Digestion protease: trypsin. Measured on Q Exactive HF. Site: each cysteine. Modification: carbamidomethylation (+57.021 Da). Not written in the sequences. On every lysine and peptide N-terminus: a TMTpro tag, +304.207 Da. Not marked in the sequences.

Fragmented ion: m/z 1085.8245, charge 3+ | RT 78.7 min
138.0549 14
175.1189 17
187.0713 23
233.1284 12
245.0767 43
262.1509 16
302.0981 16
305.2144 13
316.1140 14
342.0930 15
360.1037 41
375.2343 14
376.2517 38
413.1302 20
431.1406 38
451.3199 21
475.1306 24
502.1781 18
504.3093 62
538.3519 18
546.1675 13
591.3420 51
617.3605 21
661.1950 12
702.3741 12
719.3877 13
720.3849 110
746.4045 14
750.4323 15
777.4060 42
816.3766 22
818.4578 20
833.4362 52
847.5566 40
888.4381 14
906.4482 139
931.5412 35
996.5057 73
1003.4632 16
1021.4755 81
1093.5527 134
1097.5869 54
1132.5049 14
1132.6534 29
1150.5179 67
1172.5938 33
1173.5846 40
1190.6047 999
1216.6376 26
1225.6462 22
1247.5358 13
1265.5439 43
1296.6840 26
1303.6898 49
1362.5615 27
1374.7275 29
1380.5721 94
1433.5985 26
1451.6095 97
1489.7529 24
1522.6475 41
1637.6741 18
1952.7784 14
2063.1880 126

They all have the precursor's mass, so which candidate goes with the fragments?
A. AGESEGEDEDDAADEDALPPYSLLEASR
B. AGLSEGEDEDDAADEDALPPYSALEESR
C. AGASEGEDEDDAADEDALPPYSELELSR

Pick C, AGASEGEDEDDAADEDALPPYSELELSR. Number of matched b and y ions: 3 for A, 4 for B and 26 for C.

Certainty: confident, 99%
Identified fragments: 1190.6047: y10; 906.4482: b7; 1093.5527: y9; 720.3849: b5; 1451.6095: b12; 1380.5721: b11; 1021.4755: b8; 996.5057: y8; 1150.5179: b9; 504.3093: b3; 833.4362: y7; 591.3420: b4; 1303.6898: y11; 1265.5439: b10; 245.0767: internal-ED; 777.4060: b6; 360.1037: internal-DED; 1522.6475: b13; 1173.5846: y10-NH3; 376.2517: b1; 431.1406: internal-EGED; 1172.5938: y10-H2O; 1374.7275: y12; 1362.5615: b11-H2O; 1433.5985: b12-H2O; 475.1306: internal-DEDD; 1489.7529: y13; 187.0713: internal-EG; 617.3605: y5; 1637.6741: b14; 175.1189: y1; 1003.4632: b8-H2O; 302.0981: internal-GED; 262.1509: y2; 342.0930: internal-DED-H2O; 375.2343: y3; 1952.7784: b17; 1132.5049: b9-H2O; 888.4381: b7-H2O; 746.4045: y6; 316.1140: internal-EGE; 305.2144: tag ion; 1247.5358: b10-H2O; 702.3741: b5-H2O